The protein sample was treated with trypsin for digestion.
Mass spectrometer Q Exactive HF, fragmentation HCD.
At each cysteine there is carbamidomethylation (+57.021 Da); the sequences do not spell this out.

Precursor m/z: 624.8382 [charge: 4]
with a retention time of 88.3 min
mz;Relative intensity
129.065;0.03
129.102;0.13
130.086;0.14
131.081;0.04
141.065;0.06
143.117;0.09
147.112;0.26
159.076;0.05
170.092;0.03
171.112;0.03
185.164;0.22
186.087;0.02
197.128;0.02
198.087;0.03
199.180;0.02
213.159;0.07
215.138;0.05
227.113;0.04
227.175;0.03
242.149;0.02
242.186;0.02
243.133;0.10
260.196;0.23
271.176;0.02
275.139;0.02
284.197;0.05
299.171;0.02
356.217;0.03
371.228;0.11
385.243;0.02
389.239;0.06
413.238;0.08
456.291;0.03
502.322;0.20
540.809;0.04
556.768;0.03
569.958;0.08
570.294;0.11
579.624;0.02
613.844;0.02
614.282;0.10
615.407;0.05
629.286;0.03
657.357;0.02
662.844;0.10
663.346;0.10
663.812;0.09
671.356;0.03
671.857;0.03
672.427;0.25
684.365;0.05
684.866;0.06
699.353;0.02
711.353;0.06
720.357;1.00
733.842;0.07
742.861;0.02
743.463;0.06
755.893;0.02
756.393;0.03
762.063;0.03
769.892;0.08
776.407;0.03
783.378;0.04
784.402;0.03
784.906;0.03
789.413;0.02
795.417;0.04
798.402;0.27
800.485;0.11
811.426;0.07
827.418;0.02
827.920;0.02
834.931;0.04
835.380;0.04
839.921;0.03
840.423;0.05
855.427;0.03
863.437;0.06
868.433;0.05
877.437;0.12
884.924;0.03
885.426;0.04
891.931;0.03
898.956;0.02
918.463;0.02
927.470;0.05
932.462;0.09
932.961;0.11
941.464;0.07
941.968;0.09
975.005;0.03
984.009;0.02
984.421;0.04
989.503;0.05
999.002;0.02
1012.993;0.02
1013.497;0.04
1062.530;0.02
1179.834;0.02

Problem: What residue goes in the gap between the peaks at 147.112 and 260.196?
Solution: A gap of 113.084 fits leucine or isoleucine (L/I), residue mass 113.084.

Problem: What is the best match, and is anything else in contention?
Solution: IVSRPEELREDDVGTGAGLLEIK, confident

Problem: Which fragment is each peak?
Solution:
129.07: int. GA
129.10: y1-H2O
130.09: y1-NH3
131.08: int. GT-CO
141.07: int. GT-H2O
143.12: int. GL-CO
147.11: y1
159.08: int. GT
171.11: int. GL
185.16: a2
186.09: int. GAG
199.18: int. LL-CO
213.16: b2
215.14: int. EL-CO
227.18: int. LL
242.15: int. AGL
242.19: y2-H2O
243.13: int. EL
260.20: y2
284.20: int. GLL
299.17: int. GAGL
356.22: int. LLE
371.23: y3-H2O
389.24: y3
413.24: int. GLLE
456.29: b4
502.32: y4
540.81: b9++
615.41: y5
662.84: b11++
663.35: b11++ 13C
672.43: y6
711.35: b12-H2O++
720.36: b12++
743.46: y7
762.06: y21+++
769.89: b13++
798.40: b14++
800.49: y8
811.43: b7
839.92: b15-H2O++
840.42: b15-H2O++ 13C
868.43: b16-H2O++
877.44: b16++
932.46: b18-H2O++
932.96: b18-NH3++
941.46: b18++
941.97: b18++ 13C
989.50: b19-NH3++

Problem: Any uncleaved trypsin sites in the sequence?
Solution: No cut occurred after R9, so the count is 1.

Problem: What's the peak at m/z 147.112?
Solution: m/z 147.112 = y1; the last residue (K), charge 1+.

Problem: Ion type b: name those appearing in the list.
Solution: b2, b4, b7, b9, b11, b12, b13, b14, b16 and b18.

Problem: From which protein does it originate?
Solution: T-complex protein 1 subunit gamma (CCT3, P49368), residues 331 to 353.